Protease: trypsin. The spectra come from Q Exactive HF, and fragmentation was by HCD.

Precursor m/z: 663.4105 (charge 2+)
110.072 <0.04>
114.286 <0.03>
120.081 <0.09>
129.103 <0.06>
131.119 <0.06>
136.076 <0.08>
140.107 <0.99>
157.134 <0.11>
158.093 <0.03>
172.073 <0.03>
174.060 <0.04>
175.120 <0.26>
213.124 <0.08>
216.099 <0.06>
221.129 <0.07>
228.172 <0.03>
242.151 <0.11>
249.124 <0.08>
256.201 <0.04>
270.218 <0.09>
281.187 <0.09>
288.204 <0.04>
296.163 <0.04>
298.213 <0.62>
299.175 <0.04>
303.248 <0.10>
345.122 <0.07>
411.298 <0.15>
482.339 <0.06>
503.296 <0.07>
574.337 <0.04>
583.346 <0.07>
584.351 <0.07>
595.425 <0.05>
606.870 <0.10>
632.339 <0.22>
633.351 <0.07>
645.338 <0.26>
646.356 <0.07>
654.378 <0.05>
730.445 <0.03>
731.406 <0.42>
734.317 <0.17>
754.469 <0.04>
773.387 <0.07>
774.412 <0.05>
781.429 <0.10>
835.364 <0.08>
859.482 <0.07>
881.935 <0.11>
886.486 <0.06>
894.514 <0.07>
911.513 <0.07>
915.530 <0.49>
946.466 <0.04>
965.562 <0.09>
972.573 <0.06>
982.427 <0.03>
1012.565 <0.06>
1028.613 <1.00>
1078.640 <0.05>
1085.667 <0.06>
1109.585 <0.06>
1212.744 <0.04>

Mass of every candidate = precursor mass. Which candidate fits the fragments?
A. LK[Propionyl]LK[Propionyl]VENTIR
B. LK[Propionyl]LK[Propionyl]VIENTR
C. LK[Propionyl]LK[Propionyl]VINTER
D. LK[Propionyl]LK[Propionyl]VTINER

A, i.e. LK[Propionyl]LK[Propionyl]VENTIR.

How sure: 90%
Fragment matches: y1-NH3 158.093; y1 175.120; NT internal 216.099; a2 270.218; b2-NH3 281.187; y2 288.204; b2 298.213; b3 411.298; K[Propionyl]LK[Propionyl] internal 482.339; y4 503.296; b4 595.425; y9++ 606.870; y5 632.339; y6 731.406; y7 915.530; y8 1028.613; y9 1212.744